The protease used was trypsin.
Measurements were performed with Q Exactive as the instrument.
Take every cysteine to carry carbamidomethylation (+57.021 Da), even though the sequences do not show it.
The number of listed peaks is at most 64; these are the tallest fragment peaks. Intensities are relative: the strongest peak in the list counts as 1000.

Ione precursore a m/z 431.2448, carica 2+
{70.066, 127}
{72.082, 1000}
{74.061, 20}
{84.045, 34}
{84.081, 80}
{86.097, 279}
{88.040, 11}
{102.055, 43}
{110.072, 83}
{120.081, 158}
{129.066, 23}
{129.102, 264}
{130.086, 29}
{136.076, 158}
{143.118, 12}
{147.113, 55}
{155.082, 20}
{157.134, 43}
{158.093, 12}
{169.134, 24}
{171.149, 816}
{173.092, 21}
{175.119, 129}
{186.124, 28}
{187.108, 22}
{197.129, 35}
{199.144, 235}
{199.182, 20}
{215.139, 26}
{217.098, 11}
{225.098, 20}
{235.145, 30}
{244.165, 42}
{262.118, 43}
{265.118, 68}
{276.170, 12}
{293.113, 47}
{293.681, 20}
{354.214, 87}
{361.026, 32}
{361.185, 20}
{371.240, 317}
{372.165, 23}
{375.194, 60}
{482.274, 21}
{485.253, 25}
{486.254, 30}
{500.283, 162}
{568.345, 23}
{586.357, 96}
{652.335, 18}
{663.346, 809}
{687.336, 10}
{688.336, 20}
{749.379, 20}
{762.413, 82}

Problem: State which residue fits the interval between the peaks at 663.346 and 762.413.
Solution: The gap is 99.067, which matches valine (V), residue mass 99.068.

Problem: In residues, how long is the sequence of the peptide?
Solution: Length: 7 residues.

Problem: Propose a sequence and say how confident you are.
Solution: VVYEPVR
Assignment confidence: very high, 99%
Close rivals: none found

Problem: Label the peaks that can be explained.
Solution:
- y1, 175.119
- y3, 371.240
- y4, 500.283
- y5, 663.346
- y6, 762.413
- b2, 199.144
- y1-NH3, 158.093
- y3-NH3, 354.214
- y4-H2O, 482.274
- a2, 171.149
- PV-CO internal, 169.134
- PV internal, 197.129
- YE-CO internal, 265.118
- YE internal, 293.113
- imm(P), 70.066
- imm(V), 72.082
- imm(E-H2O), 84.045
- imm(E), 102.055
- imm(Y), 136.076

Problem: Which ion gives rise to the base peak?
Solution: m/z 72.082 is identified as imm(V), representing the immonium ion of valine.

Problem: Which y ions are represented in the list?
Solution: y1, y3, y4, y5 and y6.

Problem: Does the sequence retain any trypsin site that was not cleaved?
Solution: Zero missed sites.